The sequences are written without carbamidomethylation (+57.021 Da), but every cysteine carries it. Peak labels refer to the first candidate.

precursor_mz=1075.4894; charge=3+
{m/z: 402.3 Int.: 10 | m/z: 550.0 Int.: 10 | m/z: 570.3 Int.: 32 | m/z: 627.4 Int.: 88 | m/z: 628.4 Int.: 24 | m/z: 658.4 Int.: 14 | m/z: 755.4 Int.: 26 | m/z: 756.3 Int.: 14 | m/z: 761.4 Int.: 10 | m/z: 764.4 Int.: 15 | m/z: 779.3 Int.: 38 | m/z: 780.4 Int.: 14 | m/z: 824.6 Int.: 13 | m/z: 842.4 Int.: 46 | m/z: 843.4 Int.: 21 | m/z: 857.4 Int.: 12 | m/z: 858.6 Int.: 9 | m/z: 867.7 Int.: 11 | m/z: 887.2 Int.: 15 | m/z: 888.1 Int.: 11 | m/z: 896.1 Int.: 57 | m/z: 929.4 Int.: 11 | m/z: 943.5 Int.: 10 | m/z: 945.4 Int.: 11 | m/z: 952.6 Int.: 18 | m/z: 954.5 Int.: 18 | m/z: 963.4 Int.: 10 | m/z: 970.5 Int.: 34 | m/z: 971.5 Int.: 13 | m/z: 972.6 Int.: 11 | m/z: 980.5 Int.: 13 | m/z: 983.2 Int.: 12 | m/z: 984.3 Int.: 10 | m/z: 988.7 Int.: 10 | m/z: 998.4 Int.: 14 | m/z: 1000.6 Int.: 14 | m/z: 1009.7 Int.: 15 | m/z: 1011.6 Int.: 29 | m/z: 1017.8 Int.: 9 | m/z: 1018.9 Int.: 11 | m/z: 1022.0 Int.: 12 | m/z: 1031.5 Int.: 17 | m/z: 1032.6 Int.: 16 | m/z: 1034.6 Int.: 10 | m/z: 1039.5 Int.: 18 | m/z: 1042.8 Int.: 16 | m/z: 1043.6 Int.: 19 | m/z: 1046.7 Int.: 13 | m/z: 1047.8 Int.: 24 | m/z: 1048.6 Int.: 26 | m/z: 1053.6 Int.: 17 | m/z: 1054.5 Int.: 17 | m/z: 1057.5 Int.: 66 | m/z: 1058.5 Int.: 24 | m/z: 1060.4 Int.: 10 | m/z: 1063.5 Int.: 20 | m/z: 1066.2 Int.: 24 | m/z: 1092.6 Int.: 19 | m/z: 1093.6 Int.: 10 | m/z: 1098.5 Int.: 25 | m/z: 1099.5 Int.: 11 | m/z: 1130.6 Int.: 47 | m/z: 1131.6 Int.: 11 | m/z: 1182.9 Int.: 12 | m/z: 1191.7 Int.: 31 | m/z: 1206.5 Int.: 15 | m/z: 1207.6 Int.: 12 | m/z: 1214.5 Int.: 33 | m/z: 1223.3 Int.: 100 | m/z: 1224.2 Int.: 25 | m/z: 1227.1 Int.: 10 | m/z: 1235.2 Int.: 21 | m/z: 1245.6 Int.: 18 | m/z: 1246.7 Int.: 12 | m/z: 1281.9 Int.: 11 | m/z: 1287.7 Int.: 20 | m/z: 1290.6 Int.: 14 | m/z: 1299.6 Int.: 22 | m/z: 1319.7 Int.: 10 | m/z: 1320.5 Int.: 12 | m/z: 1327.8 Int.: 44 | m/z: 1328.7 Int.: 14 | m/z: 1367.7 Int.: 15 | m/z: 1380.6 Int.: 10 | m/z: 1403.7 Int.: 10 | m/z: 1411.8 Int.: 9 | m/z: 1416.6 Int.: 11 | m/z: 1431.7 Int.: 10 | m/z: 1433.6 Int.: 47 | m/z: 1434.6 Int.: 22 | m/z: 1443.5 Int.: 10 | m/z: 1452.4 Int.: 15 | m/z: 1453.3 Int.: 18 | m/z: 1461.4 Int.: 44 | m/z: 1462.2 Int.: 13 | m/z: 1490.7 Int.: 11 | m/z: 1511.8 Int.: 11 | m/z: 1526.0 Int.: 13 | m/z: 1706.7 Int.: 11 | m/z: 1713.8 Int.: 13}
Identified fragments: 402.3 (y3), 550.0 (y10(2+)), 570.3 (y5), 627.4 (y6), 628.4 (y6 13C), 755.4 (y7), 756.3 (y7 13C), 761.4 (b6-18), 779.3 (b6), 780.4 (b6 13C), 842.4 (y8), 843.4 (y8 13C), 867.7 (y16(2+)), 896.1 (y17(2+)), 945.4 (b8-18 or b17-18(2+)), 952.6 (y18(2+) or y9-18), 954.5 (b17(2+)), 963.4 (b8), 970.5 (y9), 971.5 (y9 13C), 1009.7 (y19(2+)), 1057.5 (y20-18(2+)), 1063.5 (b19(2+)), 1092.6 (b9), 1093.6 (b9 13C), 1098.5 (y10), 1099.5 (y10 13C), 1191.7 (b21(2+)), 1206.5 (b10), 1207.6 (b10 13C), 1223.3 (y23(2+)), 1235.2 (b22(2+)), 1245.6 (y11), 1246.7 (y11 13C), 1287.7 (y24(2+)), 1320.5 (b11), 1327.8 (b24(2+)), 1367.7 (y25(2+)), 1403.7 (y13), 1411.8 (b26(2+)), 1416.6 (b12-17), 1431.7 (y26(2+)), 1433.6 (b12), 1434.6 (b12 13C), 1461.4 (b27(2+)), 1490.7 (b13), 1706.7 (b15)
Best candidate: TIFQCEPSENNLGSENSAFQQSQGPAVQR picked at isotope +1
Reliability: 0.70
Other candidates: TIFQCEPSENNLGSEN[Deamidated]SAFQQSQGPAVQR, 0.10
The 1 Da shift has two readings: isotope or deamidation.
Observed mass: 3223.446 Da (M+1 peak)

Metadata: Synthetic tryptic peptides representing human proteins were made in pools of about 1,000 peptides and measured by LC-MS/MS. Runs differ by peptide pool and by fragmentation method (HCD, CID, ETD, EThCD), to build a spectral library for deep-learning spectrum prediction. Sample conditions: run type: standard; material: synthetic tryptic peptide pool. The instrument was Orbitrap Fusion ETD, and the fragmentation method was CID. Low-resolution MS/MS; allow 0.5 m/z on fragment masses. Sample: chemically synthesised peptides.